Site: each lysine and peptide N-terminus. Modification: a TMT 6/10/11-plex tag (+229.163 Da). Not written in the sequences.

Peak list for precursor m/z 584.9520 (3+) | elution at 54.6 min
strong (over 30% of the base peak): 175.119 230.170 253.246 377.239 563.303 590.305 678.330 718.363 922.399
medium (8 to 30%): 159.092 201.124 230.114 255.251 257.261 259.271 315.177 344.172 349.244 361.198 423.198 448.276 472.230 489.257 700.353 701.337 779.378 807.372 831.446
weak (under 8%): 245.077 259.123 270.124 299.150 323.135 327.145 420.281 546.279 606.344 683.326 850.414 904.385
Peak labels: 175.119 -> y1 | 361.198 -> y2 | 489.257 -> y3 | 590.305 -> y4 | 718.363 -> y5 | 831.446 -> y6 | 377.239 -> b1 | 448.276 -> b2 | 563.303 -> b3 | 678.330 -> b4 | 807.372 -> b5 | 922.399 -> b6 | 344.172 -> y2-NH3 | 472.230 -> y3-NH3 | 700.353 -> y5-H2O | 701.337 -> y5-NH3 | 904.385 -> b6-H2O | 349.244 -> a1 | 420.281 -> a2 | 779.378 -> a5 | 230.114 -> QT internal | 245.077 -> DE internal | 159.092 -> imm W | 230.170 -> whole tag
Top hit: FADDEDLQTQWR (confidence 99%)
Mods: only the fixed ones | Calculated monoisotopic mass: 1751.8318 Da | Precursor mass error: +1.4 ppm | Matched intensity: 78% | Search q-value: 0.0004 | Species: Pisum sativum | Observed mass: 1751.834 Da

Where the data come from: Biological source: Lathyrus oleraceus subsp. oleraceus. Sample conditions: material: seed protein isolate. The digesting enzyme was trypsin. Acquisition was done on Q Exactive.